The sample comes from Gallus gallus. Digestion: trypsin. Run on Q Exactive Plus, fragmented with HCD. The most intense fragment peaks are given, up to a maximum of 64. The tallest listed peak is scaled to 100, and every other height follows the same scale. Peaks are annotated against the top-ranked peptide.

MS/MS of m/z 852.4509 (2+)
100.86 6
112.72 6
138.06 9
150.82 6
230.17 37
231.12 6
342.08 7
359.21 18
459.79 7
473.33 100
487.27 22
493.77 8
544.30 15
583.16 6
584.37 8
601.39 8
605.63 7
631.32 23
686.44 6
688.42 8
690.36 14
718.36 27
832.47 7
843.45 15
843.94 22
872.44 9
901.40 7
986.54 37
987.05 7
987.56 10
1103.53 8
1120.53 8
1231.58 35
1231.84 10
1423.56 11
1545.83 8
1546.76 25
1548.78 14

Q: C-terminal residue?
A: Lysine (K)

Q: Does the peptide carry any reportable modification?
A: Yes. The peptide carries the following: a TMT 6/10/11-plex tag on the N-terminus and a TMT 6/10/11-plex tag on K13.

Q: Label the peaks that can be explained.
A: y2 +PK(tmt) (473.33), y3 +Q (601.39), y4 +S (688.42), y6 +GS (832.47), y8 +PG (986.54), y8++ (493.77), b1 +(tmt)-E (359.21), b2 +Q (487.27), b3 +G (544.30), b4 +S (631.32), b5 +S (718.36), b7 +PG (872.44), b10 +GSS (1103.53), b11 +Q (1231.58), y3-NH3 (584.37), a5 (690.36), parent-H2O++ (843.45), parent-NH3++ (843.94), tag ion (230.17)

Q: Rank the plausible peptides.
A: (tmt)-EQGSSPGGSSQPK(tmt)
Estimated confidence: 0.99